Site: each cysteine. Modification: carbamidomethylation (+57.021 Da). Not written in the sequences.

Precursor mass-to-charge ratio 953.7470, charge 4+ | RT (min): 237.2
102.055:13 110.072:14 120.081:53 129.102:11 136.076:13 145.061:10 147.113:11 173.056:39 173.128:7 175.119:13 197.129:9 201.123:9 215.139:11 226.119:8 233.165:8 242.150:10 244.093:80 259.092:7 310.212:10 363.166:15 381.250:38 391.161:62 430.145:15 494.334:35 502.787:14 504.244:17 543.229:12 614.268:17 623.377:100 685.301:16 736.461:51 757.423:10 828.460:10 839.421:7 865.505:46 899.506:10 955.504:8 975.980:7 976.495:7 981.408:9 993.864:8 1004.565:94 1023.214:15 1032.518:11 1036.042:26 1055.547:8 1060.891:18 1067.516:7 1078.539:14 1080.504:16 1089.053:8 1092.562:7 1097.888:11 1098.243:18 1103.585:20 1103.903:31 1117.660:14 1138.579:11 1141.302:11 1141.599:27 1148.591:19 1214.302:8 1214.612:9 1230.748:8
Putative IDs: {"[Carbamyl]-EAFLQNSSVLDRLPQPAESSTHMLLPGPLHSLQR": 0.90}
PTMs: carbamylation on the N-terminus; Molecular formula: C166H267N49O52S; Monoisotopic mass: 3810.9475 Da; Error: +3.0 ppm; Explained intensity: 51%; Cleavages seen: 14 of 33; Source protein: Nesprin-2 (SYNE2, Q8WXH0); Position in protein: 5444-5477; Taxon: Homo sapiens; Neutral mass: 3810.959 Da; Order taken from the database: N6-S7, S8-L13, P14-Q15, P16-A17, E18-M23, P26-H30, S31-Q33
Labelled peaks:
immonium E: 102.055
immonium H: 110.072
immonium F: 120.081
a1: 145.061
b1: 173.056
internal-SL-CO: 173.128
y1: 175.119
internal-SL: 201.123
internal-PQ: 226.119
internal-LQ: 242.150
b2: 244.093
a3: 363.166
internal-LLPG: 381.250
b3: 391.161
y9^2: 502.787
b4: 504.244
b17^2: 955.504
y27^3: 993.864
y9: 1004.565
y19^2: 1036.042
y29^3: 1060.891
y30^3: 1103.585
b30^3: 1103.903
y10: 1117.660
y21^2: 1148.591
y11: 1230.748

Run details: The sample originates from Homo sapiens. Conditions of this sample: material: cell line; strain: SNU119. The protease here was trypsin. MS2 fragmentation method: HCD.